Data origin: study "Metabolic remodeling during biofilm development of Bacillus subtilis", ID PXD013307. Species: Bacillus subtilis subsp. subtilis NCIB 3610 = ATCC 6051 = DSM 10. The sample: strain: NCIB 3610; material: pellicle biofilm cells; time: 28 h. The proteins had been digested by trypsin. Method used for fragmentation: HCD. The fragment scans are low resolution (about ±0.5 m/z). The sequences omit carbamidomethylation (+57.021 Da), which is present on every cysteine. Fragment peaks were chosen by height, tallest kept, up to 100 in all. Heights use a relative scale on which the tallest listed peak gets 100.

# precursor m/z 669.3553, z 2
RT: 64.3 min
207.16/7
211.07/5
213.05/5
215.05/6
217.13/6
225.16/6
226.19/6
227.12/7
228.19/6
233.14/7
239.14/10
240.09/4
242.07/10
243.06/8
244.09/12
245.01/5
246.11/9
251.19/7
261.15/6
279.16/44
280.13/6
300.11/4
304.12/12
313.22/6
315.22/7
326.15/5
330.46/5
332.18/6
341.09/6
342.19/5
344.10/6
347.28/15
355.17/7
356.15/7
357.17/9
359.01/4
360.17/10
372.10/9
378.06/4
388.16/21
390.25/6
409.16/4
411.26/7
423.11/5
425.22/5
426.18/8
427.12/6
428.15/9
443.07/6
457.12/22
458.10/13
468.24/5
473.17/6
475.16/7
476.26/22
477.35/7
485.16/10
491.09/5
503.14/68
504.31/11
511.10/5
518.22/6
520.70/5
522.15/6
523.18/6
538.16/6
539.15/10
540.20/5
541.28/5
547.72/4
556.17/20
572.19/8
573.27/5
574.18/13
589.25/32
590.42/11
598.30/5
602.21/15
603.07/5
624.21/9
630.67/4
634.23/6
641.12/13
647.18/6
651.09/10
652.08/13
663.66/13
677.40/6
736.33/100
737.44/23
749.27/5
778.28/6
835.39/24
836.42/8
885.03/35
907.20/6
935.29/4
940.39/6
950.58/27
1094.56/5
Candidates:
- (pyro)-QLYDVFIETVK (99%)
PTMs: cyclisation to pyroglutamate on the N-terminus; Formula: C64H96N12O19; Calculated mass: 1336.6915 Da; Bonds covered: 8 of 10; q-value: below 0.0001; Protein match: Uncharacterized protein YqjY (yqjY, P54562); Organism: Bacillus subtilis
Peak assignments: 246.11 [y2], 347.28 [y3], 476.26 [y4], 589.25 [y5], 736.33 [y6], 835.39 [y7], 950.58 [y8], 225.16 [b2], 388.16 [b3], 503.14 [b4], 602.21 [b5], 749.27 [b6], 485.16 [b4-H2O], 360.17 [a3], 475.16 [a4], 574.18 [a5], 477.35 [y4 isotope], 504.31 [b4 isotope], 590.42 [y5 isotope], 603.07 [b5 isotope], 737.44 [y6 isotope], 836.42 [y7 isotope]